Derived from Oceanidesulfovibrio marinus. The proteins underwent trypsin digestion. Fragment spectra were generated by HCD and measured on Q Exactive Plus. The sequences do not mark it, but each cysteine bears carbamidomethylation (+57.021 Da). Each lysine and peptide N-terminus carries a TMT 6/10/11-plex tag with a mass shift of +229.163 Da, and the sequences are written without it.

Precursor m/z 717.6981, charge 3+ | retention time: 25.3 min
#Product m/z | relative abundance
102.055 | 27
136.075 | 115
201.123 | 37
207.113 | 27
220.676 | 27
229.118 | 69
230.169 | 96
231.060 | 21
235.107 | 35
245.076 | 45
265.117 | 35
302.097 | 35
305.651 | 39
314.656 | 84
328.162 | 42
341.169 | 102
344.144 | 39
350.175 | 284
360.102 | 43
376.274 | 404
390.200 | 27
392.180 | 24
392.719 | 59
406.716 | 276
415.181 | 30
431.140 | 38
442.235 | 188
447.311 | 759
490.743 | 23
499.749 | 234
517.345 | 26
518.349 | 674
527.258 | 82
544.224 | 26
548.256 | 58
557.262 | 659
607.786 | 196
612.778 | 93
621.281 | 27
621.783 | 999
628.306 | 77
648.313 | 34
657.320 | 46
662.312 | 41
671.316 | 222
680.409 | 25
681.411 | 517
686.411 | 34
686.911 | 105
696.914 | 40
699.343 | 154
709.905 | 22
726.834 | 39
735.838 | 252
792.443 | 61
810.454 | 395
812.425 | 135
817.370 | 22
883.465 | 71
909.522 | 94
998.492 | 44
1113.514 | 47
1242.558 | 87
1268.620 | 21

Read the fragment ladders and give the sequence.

Since the precursor at m/z 717.6981 has charge 3+, its neutral mass is 2150.072 Da.

y-ion series, C-terminus onward, starting at 19.018 (water plus a proton):
y1 376.274: +357.256 = K(+229.16)
y2 447.311: +71.037 = A
y3 518.349: +71.038 = A
y4 681.411: +163.062 = Y
y5 810.454: +129.043 = E
y6 909.522: +99.068 = V
y ion 1268.620: +359.098 = a gap of unknown composition
Gap between the last y ion and the whole peptide (MH+): 882.46 = a gap of unknown composition

b series | from N-terminus | start H+ (1.007):
b1 390.200: +389.193 = C(+57.02) with the terminal +229.16
b2 527.258: +137.058 = H
b3 628.306: +101.048 = T
b4 699.343: +71.037 = A
b5 812.425: +113.082 = L/I
b6 883.465: +71.040 = A
b7 998.492: +115.027 = D
b8 1113.514: +115.022 = D
b9 1242.558: +129.044 = E

It matches CHTALADDEVEYAAK, which is 2150.072 Da by calculation. The mass differences alone cannot distinguish L from I.

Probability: 99%
Identified fragments: 376.274 y1, 447.311 y2, 518.349 y3, 681.411 y4, 810.454 y5, 909.522 y6, 1268.620 y9, 390.200 b1, 527.258 b2, 628.306 b3, 314.656 b3^2+, 699.343 b4, 350.175 b4^2+, 812.425 b5, 406.716 b5^2+, 883.465 b6, 442.235 b6^2+, 998.492 b7, 499.749 b7^2+, 1113.514 b8, 557.262 b8^2+, 1242.558 b9, 621.783 b9^2+, 671.316 b10^2+, 735.838 b11^2+, 817.370 b12^2+, 792.443 y5-18, 305.651 b3-18^2+, 341.169 b4-18^2+, 490.743 b7-18^2+, 548.256 b8-18^2+, 612.778 b9-18^2+, 662.312 b10-18^2+, 726.834 b11-18^2+, 201.123 int EV-28, 207.113 int YA-28, 229.118 int EV, 231.060 int DD, 235.107 int YA, 245.076 int DE, 302.097 int ADD, 344.144 int DEV, 360.102 int DDE, 392.180 int VEY, 415.181 int LADD, 431.140 int ADDE, 102.055 imm(E), 136.075 imm(Y), 230.169 whole tag